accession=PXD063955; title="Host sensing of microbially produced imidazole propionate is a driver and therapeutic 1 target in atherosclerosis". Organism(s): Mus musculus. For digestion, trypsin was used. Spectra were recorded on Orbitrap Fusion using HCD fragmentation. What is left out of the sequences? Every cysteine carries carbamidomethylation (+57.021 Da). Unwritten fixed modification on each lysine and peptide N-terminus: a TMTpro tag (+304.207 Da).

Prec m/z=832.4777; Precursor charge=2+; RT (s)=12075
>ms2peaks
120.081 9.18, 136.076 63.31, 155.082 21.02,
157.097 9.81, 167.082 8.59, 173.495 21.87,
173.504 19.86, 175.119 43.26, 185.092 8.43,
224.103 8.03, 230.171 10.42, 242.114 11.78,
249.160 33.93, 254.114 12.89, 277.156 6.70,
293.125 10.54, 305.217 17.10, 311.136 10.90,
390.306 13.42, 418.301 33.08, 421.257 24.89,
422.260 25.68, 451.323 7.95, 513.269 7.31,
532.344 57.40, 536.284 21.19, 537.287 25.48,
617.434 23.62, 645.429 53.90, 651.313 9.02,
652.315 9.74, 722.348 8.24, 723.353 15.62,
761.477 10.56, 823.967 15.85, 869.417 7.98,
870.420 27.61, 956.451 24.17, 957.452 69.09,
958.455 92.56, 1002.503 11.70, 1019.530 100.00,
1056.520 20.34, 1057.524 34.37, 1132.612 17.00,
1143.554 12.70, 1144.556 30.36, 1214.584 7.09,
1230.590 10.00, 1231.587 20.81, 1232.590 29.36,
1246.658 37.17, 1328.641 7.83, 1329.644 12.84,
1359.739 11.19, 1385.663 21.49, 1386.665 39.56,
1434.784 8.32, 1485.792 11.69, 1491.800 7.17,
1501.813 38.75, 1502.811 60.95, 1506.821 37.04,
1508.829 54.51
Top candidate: LNIPTTNVFANR
Certainty: 90%
Monoisotopic mass: 1662.9378 Da
Error: +1.8 ppm
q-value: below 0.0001
Protein: Phosphoserine phosphatase (Psph, Q99LS3)
Residues: 123-134
Protein's organism: Mus musculus
Observed mass: 1662.941 Da
Assigned peaks: 175.119: y1; 1019.530: y9; 1132.612: y10; 1246.658: y11; 418.301: b1; 532.344: b2; 645.429: b3; 1002.503: y9-NH3; 390.306: a1; 617.434: a3; 823.967: precursor-NH3^2+; 513.269: int. PTTNV; 120.081: F immonium; 305.217: cleaved tag